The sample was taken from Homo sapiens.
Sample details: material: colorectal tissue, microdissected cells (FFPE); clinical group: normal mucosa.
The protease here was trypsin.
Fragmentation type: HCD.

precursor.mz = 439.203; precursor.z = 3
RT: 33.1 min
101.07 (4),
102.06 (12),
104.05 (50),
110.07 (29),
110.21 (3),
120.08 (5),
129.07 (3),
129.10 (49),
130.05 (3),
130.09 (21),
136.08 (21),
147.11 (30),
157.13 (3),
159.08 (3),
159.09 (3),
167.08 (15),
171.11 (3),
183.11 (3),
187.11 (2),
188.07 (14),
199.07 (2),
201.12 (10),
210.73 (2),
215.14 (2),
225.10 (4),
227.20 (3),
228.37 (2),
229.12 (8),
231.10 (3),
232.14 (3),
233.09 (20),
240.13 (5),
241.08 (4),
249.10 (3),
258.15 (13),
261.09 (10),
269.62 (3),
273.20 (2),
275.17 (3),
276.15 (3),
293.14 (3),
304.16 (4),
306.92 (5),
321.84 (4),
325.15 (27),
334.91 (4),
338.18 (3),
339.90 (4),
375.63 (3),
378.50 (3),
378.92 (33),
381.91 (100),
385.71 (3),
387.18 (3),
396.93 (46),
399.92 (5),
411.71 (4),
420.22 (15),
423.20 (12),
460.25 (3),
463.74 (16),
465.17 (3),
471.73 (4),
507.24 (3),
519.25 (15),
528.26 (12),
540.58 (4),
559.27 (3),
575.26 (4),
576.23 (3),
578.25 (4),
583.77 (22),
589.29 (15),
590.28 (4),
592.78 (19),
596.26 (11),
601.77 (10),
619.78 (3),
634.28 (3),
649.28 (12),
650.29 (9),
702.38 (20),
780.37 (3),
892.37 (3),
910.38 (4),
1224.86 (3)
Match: MEESHLENAQK (confidence 99%)
Mods: none
Theoretical neutral mass: 1314.5874 Da
Explained intensity: 44%
Bonds covered: 9 of 10
Protein's organism: Homo sapiens
Observed mass: 1314.587 Da
Order not fixed by the main ion series: N8-A9
Assignments: immonium Q 101.07 | immonium E 102.06 | immonium M 104.05 | immonium H 110.07 | y1-H2O 129.10 | y1-NH3 130.09 | y1 147.11 | a2 233.09 | y2-NH3 258.15 | b2 261.09 | y2 275.17 | int SHL 338.18 | y7-NH3(2+) 411.71 | y7(2+) 420.22 | y4 460.25 | y8(2+) 463.74 | y9-H2O(2+) 519.25 | y9(2+) 528.26 | b10-H2O(2+) 576.23 | y10-H2O(2+) 583.77 | y5 589.29 | y10(2+) 592.78 | y6 702.38